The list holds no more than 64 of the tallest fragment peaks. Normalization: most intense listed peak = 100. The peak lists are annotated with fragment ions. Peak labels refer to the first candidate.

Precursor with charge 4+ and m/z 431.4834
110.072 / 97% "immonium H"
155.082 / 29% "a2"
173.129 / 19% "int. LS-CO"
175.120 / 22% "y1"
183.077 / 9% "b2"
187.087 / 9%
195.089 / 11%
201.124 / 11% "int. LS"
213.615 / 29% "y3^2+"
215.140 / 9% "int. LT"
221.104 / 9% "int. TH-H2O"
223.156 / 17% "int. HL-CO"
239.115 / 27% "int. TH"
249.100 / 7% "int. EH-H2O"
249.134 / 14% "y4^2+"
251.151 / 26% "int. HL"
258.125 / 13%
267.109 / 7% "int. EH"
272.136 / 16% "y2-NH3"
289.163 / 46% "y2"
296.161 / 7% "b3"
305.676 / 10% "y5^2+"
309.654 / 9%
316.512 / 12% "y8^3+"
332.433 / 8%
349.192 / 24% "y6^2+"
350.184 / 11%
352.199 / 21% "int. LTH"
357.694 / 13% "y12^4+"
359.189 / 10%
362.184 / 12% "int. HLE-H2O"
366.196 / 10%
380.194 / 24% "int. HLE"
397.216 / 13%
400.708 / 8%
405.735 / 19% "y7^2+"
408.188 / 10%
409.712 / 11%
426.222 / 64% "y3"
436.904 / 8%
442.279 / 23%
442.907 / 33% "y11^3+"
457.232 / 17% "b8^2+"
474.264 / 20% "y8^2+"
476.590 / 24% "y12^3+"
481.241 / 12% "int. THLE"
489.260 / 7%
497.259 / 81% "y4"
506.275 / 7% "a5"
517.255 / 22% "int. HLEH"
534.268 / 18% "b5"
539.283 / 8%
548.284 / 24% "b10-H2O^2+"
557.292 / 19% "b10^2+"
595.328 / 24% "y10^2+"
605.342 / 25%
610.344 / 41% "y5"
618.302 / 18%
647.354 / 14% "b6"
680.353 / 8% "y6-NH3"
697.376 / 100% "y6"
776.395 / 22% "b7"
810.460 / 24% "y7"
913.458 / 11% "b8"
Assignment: (pyro)-QALTHLEHLSLAHNR
Estimated confidence: 99%
Other possibilities: none
PTMs: cyclisation to pyroglutamate on the N-terminus
Chemical formula: C75H119N25O22
Calculated monoisotopic mass: 1721.8962 Da
Mass error: +4.8 ppm
Explained intensity: 84%
Source protein: Transforming growth factor beta activator LRRC32 (LRRC32, Q14392)
Taxon: Homo sapiens
Precursor neutral mass: 1721.904 Da
Order taken from the database: Q1-A2

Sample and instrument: Sample source (organism): Homo sapiens. Fragmentation | HCD.